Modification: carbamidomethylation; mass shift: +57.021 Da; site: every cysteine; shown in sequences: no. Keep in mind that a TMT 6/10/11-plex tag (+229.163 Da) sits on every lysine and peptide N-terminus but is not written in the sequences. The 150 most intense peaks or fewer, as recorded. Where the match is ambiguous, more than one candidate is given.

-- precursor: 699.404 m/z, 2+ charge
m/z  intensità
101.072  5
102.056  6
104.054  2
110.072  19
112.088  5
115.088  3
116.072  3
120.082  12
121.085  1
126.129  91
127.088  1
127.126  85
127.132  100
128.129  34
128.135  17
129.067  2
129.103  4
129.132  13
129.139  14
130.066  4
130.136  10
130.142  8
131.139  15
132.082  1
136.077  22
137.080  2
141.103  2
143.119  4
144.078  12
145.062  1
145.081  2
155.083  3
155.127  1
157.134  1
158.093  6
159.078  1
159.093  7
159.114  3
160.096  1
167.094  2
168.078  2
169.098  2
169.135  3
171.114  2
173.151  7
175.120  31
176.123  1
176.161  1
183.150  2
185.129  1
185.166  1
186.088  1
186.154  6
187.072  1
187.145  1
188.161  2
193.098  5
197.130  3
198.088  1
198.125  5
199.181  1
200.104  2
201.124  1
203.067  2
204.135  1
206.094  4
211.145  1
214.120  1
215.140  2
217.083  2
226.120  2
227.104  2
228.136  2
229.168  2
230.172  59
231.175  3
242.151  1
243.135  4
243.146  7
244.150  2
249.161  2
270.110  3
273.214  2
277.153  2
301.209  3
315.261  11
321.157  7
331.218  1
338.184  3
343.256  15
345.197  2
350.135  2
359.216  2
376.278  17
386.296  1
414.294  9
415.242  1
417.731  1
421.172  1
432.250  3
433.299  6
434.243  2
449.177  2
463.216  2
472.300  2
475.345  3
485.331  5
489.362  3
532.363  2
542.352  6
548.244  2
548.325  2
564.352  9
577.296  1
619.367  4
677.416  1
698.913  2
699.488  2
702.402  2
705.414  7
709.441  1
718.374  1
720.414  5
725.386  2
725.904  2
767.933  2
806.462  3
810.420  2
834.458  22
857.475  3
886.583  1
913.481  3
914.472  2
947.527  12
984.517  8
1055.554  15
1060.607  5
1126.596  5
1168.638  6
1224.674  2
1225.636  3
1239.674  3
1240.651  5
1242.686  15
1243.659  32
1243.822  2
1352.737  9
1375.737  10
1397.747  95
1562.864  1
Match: LAAGYELLYR, probability 0.99
Modified residues: only the fixed ones
Monoisotopic mass: 1396.7917 Da
Matched intensity: 58%
Bonds covered: 8 of 9
Protein: Intracellular poly(3-hydroxybutyrate) depolymerase (phaZ1, Q0KCI0)
Position in protein: 43-52
Species: Cupriavidus necator
Fragment matches: y1 175.120 | y2 338.184 | y4 564.352 | y7 913.481 | y8 984.517 | y9 1055.554 | b1 343.256 | b2 414.294 | b3 485.331 | b4 542.352 | b5 705.414 | b6 834.458 | y1-NH3 158.093 | y2-NH3 321.157 | y3-NH3 434.243 | a1 315.261 | a2 386.296 | a5 677.416 | a6 806.462 | internal AAG 200.104 | internal GYE 350.135 | internal AGYE 421.172 | internal GYEL 463.216 | imm(E) 102.056 | imm(R-NH3) 112.088 | imm(Y) 136.077 | cleaved tag 230.172 | reporter ion 126.129 | reporter ion 127.126 | reporter ion 127.132 | reporter ion 128.129 | reporter ion 128.135 | reporter ion 129.132 | reporter ion 129.139 | reporter ion 130.136 | reporter ion 130.142 | reporter ion 131.139 | imm(Y) M+1 137.080 | y1 M+1 176.123 | cleaved tag M+1 231.175

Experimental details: The origin of the sample is Cupriavidus necator H16. Recorded for this sample: strain: H16; material: cells. The peptides come from proteins digested with trypsin. Acquisition instrument: Q Exactive. Fragment peaks have been charge-reduced to 1+ wherever their charge could be determined.